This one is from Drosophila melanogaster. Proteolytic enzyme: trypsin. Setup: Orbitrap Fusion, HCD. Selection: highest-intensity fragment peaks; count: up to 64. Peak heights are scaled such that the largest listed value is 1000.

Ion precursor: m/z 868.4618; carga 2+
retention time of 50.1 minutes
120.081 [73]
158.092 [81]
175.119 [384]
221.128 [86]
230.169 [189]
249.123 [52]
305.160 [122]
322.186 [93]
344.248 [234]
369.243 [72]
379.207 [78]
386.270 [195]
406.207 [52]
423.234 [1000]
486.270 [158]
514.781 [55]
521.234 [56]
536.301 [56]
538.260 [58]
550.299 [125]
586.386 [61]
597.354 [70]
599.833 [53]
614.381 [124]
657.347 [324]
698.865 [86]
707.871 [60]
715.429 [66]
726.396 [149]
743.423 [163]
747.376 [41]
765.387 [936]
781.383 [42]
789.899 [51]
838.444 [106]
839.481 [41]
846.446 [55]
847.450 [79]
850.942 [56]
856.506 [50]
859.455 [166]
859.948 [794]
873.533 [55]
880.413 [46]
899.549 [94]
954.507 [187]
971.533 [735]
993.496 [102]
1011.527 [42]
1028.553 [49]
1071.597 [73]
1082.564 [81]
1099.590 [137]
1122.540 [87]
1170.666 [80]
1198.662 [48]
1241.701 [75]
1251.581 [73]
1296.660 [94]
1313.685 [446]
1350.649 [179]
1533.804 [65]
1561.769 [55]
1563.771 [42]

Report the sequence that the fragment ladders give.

The 2+ precursor ion, m/z 868.4618, has neutral mass 1734.909 Da.

y ions: C-terminus first, starting mass water plus a proton (19.018):
y1 175.119: +156.101 = R
y2 322.186: +147.067 = F
y3 423.234: +101.048 = T
y4 538.260: +115.026 = D
y(n) 765.387: +227.127 = a gap (could be A + R, or L/I + N, or Q + V, in either order)
y(n) 880.413: +115.026 = D
y(n) 993.496: +113.083 = L/I
y(n) 1122.540: +129.044 = E
y(n) 1251.581: +129.041 = E
y(n) 1350.649: +99.068 = V
Spacing between the final y ion and MH+: 385.27 = R with the terminal +229.16

The b series is read from the N-terminus and starts from a proton (1.007):
b1 386.270: +385.263 = R with the terminal +229.16
b3 614.381: +228.111 = a gap (could be D + L/I, or E + V, or M + P, in either order)
b4 743.423: +129.042 = E
b5 856.506: +113.083 = L/I
b6 971.533: +115.027 = D
b7 1028.553: +57.020 = G
b8 1099.590: +71.037 = A
b9 1198.662: +99.072 = V
b10 1313.685: +115.023 = D
Gap between the last b ion and the whole peptide (MH+, less water): 404.22 = a stretch that the mass alone does not identify

(tmt)-RVEEIDGAVDTFR matches; calculated mass 1734.910 Da. These steps cannot tell L from I.

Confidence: 0.99
Fragment ions: y(1) at 175.119, y(2) at 322.186, y(3) at 423.234, y(4) at 538.260, y(7) at 765.387, y(8) at 880.413, y(9) at 993.496, y(10) at 1122.540, y(11) at 1251.581, y(12) at 1350.649, b(1) at 386.270, b(3) at 614.381, b(4) at 743.423, b(5) at 856.506, b(6) at 971.533, b(6)(2+) at 486.270, b(7) at 1028.553, b(7)(2+) at 514.781, b(8) at 1099.590, b(8)(2+) at 550.299, b(9) at 1198.662, b(9)(2+) at 599.833, b(10) at 1313.685, b(10)(2+) at 657.347, b(11)(2+) at 707.871, y(1)-NH3 at 158.092, y(2)-NH3 at 305.160, y(3)-NH3 at 406.207, y(4)-NH3 at 521.234, y(7)-H2O at 747.376, b(3)-NH3 at 597.354, b(4)-NH3 at 726.396, b(5)-NH3 at 839.481, b(6)-NH3 at 954.507, b(7)-NH3 at 1011.527, b(8)-NH3 at 1082.564, b(10)-NH3 at 1296.660, b(11)-H2O(2+) at 698.865, a(3) at 586.386, a(4) at 715.429, a(8) at 1071.597, a(9) at 1170.666, parent-H2O(2+) at 859.455, parent-NH3(2+) at 859.948, int(TF-CO) at 221.128, int(TF) at 249.123, imm(F) at 120.081, tag ion at 230.169